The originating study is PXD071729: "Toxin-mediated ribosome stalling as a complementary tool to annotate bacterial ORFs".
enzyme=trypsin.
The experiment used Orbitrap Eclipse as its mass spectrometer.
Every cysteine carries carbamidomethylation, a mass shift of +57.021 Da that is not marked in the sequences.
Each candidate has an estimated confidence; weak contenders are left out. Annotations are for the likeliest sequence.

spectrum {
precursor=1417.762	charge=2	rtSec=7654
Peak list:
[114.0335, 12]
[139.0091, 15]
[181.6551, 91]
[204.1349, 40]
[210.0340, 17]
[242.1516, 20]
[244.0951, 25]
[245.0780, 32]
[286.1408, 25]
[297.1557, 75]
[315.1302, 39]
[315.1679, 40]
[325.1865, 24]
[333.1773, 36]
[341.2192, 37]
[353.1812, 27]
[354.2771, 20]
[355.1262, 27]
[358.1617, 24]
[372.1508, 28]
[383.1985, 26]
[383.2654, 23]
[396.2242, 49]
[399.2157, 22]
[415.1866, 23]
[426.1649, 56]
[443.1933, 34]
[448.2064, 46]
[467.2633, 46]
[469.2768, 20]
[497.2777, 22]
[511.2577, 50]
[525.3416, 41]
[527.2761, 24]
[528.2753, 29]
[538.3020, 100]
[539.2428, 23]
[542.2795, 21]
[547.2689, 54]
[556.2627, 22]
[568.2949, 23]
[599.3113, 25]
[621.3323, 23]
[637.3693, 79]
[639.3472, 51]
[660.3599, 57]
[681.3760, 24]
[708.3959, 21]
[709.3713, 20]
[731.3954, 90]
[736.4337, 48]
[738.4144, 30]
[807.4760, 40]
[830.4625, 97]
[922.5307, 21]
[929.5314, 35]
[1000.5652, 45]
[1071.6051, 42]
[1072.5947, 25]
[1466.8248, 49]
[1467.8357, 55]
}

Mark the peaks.
538.3020 int(PAQVAA), 830.4625 y8, 731.3954 y7, 297.1557 int(PAQ), 660.3599 y6, 426.1649 b5-NH3, 1467.8357 y15 M+1, 547.2689 y5, 396.2242 int(PAQV), 1466.8248 y15, 467.2633 int(PAQVA), 448.2064 y4, 1000.5652 y10, 1071.6051 y11, 204.1349 y2, 315.1679 y3-H2O, 315.1302 b3, 341.2192 int(GIGL), 333.1773 y3, 929.5314 y9, 443.1933 b5, 372.1508 int(NEAG), 286.1408 int(GLD), 358.1617 int(LDE), 539.2428 b6-NH3, 383.2654 int(VVAL), 242.1516 int(AGI)

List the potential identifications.
ANEAGIGLDELAITPAQVAAVVALVDEGK - secure, 99%

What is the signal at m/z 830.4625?
The peak at m/z 830.4625 comes from y8, that is, the last 8 residues (VALVDEGK), charge 1+.